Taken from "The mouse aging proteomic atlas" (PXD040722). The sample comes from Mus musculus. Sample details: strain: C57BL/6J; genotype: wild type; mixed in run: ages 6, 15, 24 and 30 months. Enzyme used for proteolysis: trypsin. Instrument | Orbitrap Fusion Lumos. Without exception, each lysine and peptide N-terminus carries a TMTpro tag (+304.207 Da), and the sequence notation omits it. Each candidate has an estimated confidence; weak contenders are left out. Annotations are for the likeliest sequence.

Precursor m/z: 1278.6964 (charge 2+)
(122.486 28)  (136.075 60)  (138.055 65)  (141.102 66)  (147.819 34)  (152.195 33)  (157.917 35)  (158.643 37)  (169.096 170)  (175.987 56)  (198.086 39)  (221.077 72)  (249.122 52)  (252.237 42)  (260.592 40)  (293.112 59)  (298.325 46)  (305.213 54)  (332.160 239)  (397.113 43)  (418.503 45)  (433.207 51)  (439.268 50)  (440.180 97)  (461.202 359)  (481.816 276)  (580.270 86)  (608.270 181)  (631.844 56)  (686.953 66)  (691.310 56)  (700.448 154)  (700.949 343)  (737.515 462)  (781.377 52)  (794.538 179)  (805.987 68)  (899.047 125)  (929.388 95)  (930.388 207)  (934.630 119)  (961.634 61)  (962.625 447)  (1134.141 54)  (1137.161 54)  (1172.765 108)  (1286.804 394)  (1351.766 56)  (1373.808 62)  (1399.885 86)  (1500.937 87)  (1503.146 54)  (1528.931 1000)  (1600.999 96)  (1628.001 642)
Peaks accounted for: [(1528.931, "b9"), (1628.001, "b10"), (737.515, "b1"), (962.625, "b4"), (1286.804, "b7"), (461.202, "int. PAYE"), (332.160, "int. PAY"), (608.270, "int. PAYEF"), (794.538, "b2"), (169.096, "int. PA"), (934.630, "a4"), (1172.765, "b6"), (440.180, "int. YEF"), (929.388, "y8"), (1500.937, "a9"), (1399.885, "b8"), (221.077, "y2"), (805.987, "b10-NH3(2+)"), (141.102, "int. PA-CO"), (136.075, "immonium Y"), (293.112, "int. YE"), (305.213, "intact tag"), (249.122, "int. FT")]
Possible identities:
1) KGPAPLNLEVPAYEFTSD: 99%
Modifications: only the fixed ones; Intensity explained: 67%; Bond coverage: 9 of 17; Source protein: Cytochrome b-c1 complex subunit Rieske, mitochondrial (Uqcrfs1, Q9CR68); Position in protein: 251-268; Taxon: Mus musculus; Cleavage: one end was not made by the enzyme